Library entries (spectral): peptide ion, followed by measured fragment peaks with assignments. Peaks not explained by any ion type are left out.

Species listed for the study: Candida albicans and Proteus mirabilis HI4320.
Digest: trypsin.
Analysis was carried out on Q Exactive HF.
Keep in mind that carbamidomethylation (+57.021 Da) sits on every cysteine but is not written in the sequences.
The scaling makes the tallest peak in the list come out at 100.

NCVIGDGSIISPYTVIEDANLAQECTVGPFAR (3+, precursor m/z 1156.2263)
120.081 ... 6 F immonium
136.076 ... 6 Y immonium
158.092 ... 4 y(1)-NH3
175.119 ... 23 y(1)
200.139 ... 5 internal-NL-CO
201.123 ... 5 internal-SI
228.134 ... 6 internal-NL
233.128 ... 8 internal-PY-CO
243.135 ... 5 internal-IE
246.156 ... 11 y(2)
258.109 ... 4 internal-QE
261.123 ... 6 internal-PY
275.081 ... 52 b(2)
344.160 ... 24 internal-PYT-H2O
358.160 ... 6 internal-IED
362.172 ... 10 internal-PYT
373.186 ... 5 internal-GPFA
374.149 ... 67 b(3)
449.204 ... 6 internal-SPYT
461.236 ... 11 internal-ISPY
473.251 ... 4 y(4)-NH3
487.231 ... 15 b(4)
490.276 ... 35 y(4)
530.267 ... 19 y(5)-NH3
544.255 ... 5 b(5)
547.298 ... 100 y(5)
646.367 ... 16 y(6)
659.286 ... 6 b(6)
747.412 ... 13 y(7)
785.323 ... 9 b(8)-H2O
803.332 ... 6 b(8)
890.422 ... 5 y(8)-NH3
898.402 ... 10 b(9)-H2O
907.445 ... 26 y(8)
916.420 ... 7 b(9)
1029.499 ... 8 b(10)
1036.488 ... 24 y(9)
1098.517 ... 5 b(11)-H2O
1164.541 ... 22 y(10)
1235.581 ... 41 y(11)
1348.652 ... 8 y(12)
1533.732 ... 7 y(14)
Confidence: firm, 99%

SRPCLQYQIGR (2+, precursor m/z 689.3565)
136.076 ... 31 Y immonium
158.092 ... 21 y(1)-NH3
175.119 ... 53 y(1)
215.114 ... 15 y(2)-NH3
227.114 ... 100 b(2)-NH3
230.096 ... 12 internal-PC-CO
232.141 ... 17 y(2)
242.150 ... 6 internal-LQ
244.141 ... 39 b(2)
258.091 ... 26 internal-PC
292.129 ... 8 internal-QY
328.199 ... 9 y(3)-NH3
345.224 ... 6 y(3)
371.175 ... 10 internal-PCL
402.180 ... 5 internal-CLQ
473.283 ... 11 y(4)
499.233 ... 11 internal-PCLQ
501.219 ... 6 b(4)
586.312 ... 8 a(5)
614.305 ... 9 b(5)
636.347 ... 21 y(5)
662.296 ... 5 internal-PCLQY
742.368 ... 28 b(6)
747.381 ... 6 y(6)-NH3
764.407 ... 18 y(6)
790.355 ... 12 internal-PCLQYQ
877.484 ... 27 y(7)
905.430 ... 16 b(7)
1005.493 ... 7 a(8)
1033.487 ... 17 b(8)
1037.514 ... 14 y(8)
1134.570 ... 62 y(9)
Confidence: firm, 99%

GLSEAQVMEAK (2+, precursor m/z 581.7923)
129.102 ... 32 y(1)-H2O
130.086 ... 14 y(1)-NH3
143.118 ... 100 a(2)
147.113 ... 21 y(1)
171.113 ... 31 b(2)
189.087 ... 22 internal-SE-CO
199.070 ... 5 internal-SE-H2O
200.104 ... 20 internal-AQ
200.140 ... 9 y(2)-H2O
201.123 ... 6 y(2)-NH3
217.082 ... 28 internal-SE
218.150 ... 34 y(2)
233.097 ... 5 internal-ME-CO
240.135 ... 13 b(3)-H2O
258.145 ... 7 b(3)
261.090 ... 14 internal-ME
288.119 ... 13 internal-SEA
299.172 ... 10 internal-AQV
329.183 ... 17 y(3)-H2O
347.189 ... 25 y(3)
369.180 ... 5 b(4)-H2O
416.177 ... 9 internal-SEAQ
428.211 ... 6 internal-EAQV
478.234 ... 31 y(4)
577.305 ... 18 y(5)
688.330 ... 10 y(6)-NH3
705.354 ... 10 y(6)
776.399 ... 21 y(7)
992.471 ... 14 y(9)
Confidence: firm, 99%

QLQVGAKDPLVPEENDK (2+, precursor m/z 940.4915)
129.066 ... 5 internal-GA
129.102 ... 18 y(1)-H2O
130.086 ... 6 y(1)-NH3
147.112 ... 10 y(1)
197.128 ... 15 internal-VP
199.107 ... 5 internal-PE-CO
200.139 ... 4 internal-AK
211.143 ... 7 internal-PL
214.155 ... 15 a(2)
224.139 ... 8 b(2)-H2O
225.123 ... 7 b(2)-NH3
227.102 ... 10 internal-PE
228.134 ... 5 internal-QV
242.149 ... 15 b(2)
244.128 ... 4 y(2)-H2O
262.138 ... 8 y(2)
310.211 ... 3 internal-PLV
326.170 ... 6 internal-DPL
352.197 ... 11 b(3)-H2O
353.180 ... 22 b(3)-NH3
356.144 ... 9 internal-PEE
356.190 ... 3 internal-QVGA
359.155 ... 4 y(3)-NH3
370.207 ... 25 b(3)
372.186 ... 5 internal-GAKD
376.182 ... 15 y(3)
425.239 ... 5 internal-DPLV
451.262 ... 4 b(4)-H2O
452.251 ... 6 b(4)-NH3
470.186 ... 7 internal-PEEN
487.208 ... 8 y(4)-H2O
505.223 ... 13 y(4)
509.270 ... 9 b(5)-NH3
585.213 ... 16 internal-PEEND
634.261 ... 4 y(5)
707.408 ... 3 b(7)-H2O
713.305 ... 9 y(6)-H2O
714.296 ... 11 y(6)-NH3
731.318 ... 100 y(6)
822.442 ... 5 b(8)-H2O
823.431 ... 12 b(8)-NH3
830.398 ... 8 y(7)
840.455 ... 4 b(8)
1033.564 ... 3 b(10)-NH3
1040.518 ... 18 y(9)
1050.594 ... 3 b(10)
1131.641 ... 4 b(11)-H2O
1132.631 ... 6 b(11)-NH3
1149.650 ... 6 b(11)
1155.550 ... 3 y(10)
1283.648 ... 3 y(11)
1411.714 ... 6 y(13)
Confidence: firm, 99%